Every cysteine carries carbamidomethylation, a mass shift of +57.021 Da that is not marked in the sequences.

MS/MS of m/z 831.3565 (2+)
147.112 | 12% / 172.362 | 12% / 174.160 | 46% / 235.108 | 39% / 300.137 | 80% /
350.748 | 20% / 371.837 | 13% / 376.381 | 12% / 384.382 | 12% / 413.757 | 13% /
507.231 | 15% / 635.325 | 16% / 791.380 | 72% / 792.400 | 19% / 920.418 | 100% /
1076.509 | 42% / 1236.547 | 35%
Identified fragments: 507.231 = y4, 791.380 = y7 +GNL, 920.418 = y8 +E, 1076.509 = y10 +GV, 1236.547 = y11 +C, 235.108 = a2
What it could be: {"DFYCGVEGNLACTR": "90%"}
Modified residues: only the fixed ones; Elemental formula: C69H104N20O24S2; Share of listed intensity explained: 54%; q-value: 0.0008; Neutral mass: 1660.698 Da

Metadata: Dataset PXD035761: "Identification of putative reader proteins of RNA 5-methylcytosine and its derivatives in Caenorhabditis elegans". The sample originates from Caenorhabditis elegans. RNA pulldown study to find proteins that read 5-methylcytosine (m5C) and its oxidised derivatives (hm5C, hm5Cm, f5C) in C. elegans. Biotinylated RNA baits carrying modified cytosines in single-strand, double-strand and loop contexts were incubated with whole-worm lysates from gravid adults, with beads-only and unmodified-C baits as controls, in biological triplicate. Peptides were produced with trypsin as the protease. Instrument used: Q Exactive. Note that fragments of known charge are reported as if singly charged.